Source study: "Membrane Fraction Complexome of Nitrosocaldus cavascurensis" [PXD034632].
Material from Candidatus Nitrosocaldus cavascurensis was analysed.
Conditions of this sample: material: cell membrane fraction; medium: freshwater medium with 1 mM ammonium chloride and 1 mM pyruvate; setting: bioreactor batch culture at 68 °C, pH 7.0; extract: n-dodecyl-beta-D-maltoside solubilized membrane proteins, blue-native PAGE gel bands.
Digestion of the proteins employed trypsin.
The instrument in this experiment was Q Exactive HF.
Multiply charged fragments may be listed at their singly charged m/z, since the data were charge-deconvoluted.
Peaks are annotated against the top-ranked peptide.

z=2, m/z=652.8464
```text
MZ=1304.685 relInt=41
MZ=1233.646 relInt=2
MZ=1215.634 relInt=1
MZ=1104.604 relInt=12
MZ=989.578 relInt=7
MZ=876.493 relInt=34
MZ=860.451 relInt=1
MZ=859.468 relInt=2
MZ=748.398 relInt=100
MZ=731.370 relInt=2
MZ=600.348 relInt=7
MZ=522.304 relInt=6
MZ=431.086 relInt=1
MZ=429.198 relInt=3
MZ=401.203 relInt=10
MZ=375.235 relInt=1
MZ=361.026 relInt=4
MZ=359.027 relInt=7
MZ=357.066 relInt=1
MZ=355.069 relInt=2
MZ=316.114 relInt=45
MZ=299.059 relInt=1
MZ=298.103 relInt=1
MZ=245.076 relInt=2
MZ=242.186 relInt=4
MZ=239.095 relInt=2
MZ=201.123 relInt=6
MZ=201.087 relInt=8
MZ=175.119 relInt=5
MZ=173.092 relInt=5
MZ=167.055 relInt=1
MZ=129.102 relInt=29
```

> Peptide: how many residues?
Number of residues: 11.

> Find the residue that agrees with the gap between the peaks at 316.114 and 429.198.
The gap comes to 113.084. The residue that fits is leucine or isoleucine (L/I), residue mass 113.084.

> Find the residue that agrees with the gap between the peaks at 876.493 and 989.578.
Measured gap 113.085 versus residue mass 113.084: a match to leucine or isoleucine (L/I).

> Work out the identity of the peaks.
y1 175.12
y3 375.24
y4 522.30
y6 748.40
y7 876.49
y8 989.58
y9 1104.60
y10 1233.65
b2 201.09
b3 316.11
b4 429.20
y6-NH3 731.37
y7-NH3 859.47
y10-H2O 1215.63
b3-H2O 298.10
a2 173.09
a4 401.20
precursor 1304.69
int SI 201.12
int IK 242.19
int ED 245.08

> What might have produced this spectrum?
AEDIKPEFSIR
Est. probability: 0.99